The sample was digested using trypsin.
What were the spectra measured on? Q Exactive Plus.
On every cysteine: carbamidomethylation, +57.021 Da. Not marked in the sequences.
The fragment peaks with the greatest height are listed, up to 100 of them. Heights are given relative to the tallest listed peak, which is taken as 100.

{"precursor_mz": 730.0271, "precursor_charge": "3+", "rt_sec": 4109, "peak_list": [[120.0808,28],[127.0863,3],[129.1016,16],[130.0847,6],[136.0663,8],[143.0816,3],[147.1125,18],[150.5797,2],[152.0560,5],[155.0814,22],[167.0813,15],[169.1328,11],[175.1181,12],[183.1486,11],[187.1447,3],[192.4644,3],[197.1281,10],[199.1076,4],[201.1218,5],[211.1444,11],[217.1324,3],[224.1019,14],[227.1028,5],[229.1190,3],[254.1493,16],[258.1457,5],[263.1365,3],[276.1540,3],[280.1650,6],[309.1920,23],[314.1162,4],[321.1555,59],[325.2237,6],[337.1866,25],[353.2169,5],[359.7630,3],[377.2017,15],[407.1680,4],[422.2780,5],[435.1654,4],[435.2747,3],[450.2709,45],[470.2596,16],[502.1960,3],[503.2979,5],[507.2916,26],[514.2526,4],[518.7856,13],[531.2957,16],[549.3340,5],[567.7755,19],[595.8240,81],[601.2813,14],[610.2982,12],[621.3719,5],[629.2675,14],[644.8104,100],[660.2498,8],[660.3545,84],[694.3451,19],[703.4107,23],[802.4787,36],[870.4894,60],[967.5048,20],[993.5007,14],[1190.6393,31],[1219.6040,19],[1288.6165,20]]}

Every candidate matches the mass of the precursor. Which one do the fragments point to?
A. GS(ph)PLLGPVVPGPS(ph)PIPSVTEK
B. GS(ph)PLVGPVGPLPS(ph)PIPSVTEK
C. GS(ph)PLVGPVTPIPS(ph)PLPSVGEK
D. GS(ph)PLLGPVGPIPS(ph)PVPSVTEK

A. Counting the matched b and y ions gives 10 for A, 7 for B, 3 for C and 6 for D.

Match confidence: very high
Identified fragments: internal-GP-28 127.0863; y1-18 129.1016; y1-17 130.0847; y1 147.1125; internal-GP 155.0814; internal-PV-28 169.1328; internal-PL-28 183.1486; internal-PV 197.1281; internal-VT 201.1218; internal-PL 211.1444; b3-98 224.1019; internal-GPV 254.1493; y2-18 258.1457; y2 276.1540; b4-98 337.1866; internal-GPVV 353.2169; y3 377.2017; a4 407.1680; b4 435.1654; b5-98 450.2709; y9-98(2+) 470.2596; b6-98 507.2916; internal-PSVTE 514.2526; y10-98(2+) 518.7856; y10(2+) 567.7755; y12-98(2+) 595.8240; internal-PGPS(ph)PI 629.2675; y12(2+) 644.8104; y6 660.3545; y13(2+) 694.3451; b8-98 703.4107; b9-98 802.4787; y8 870.4894; y12-98 1190.6393; y12 1288.6165